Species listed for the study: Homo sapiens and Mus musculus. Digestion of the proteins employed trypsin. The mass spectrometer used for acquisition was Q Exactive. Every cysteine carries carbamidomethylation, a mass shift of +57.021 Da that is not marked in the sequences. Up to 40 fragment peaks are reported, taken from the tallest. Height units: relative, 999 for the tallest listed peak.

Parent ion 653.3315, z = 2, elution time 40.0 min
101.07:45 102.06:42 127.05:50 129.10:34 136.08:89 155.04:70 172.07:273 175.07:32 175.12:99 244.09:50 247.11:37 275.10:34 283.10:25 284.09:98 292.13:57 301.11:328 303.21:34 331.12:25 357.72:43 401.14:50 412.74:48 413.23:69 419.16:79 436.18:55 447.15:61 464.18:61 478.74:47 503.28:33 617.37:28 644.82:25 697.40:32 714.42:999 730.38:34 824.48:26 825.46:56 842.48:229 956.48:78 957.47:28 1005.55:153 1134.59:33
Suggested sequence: GNEYQPSNIKR
Confidence in the match: 0.99
Mods: none | Chemical formula: C55H88N18O19 | Calculated mass: 1304.6473 Da | Mass error: +0.9 ppm | Matched intensity: 86% | Backbone bonds with an ion: 7 of 10 | Order taken from the database: G1-N2, S7-I9
Peaks accounted for:
m/z 101.07: Q immonium
m/z 102.06: E immonium
m/z 136.08: Y immonium
m/z 155.04: b2-NH3
m/z 172.07: b2
m/z 175.12: y1
m/z 244.09: NE internal
m/z 283.10: b3-H2O
m/z 284.09: b3-NH3
m/z 292.13: YQ internal
m/z 301.11: b3
m/z 303.21: y2
m/z 357.72: y6(2+)
m/z 412.74: y7-H2O(2+)
m/z 413.23: y7-NH3(2+)
m/z 436.18: a4
m/z 447.15: b4-NH3
m/z 464.18: b4
m/z 503.28: y8(2+)
m/z 617.37: y5
m/z 644.82: p-NH3(2+)
m/z 697.40: y6-NH3
m/z 714.42: y6
m/z 824.48: y7-H2O
m/z 825.46: y7-NH3
m/z 842.48: y7
m/z 1005.55: y8
m/z 1134.59: y9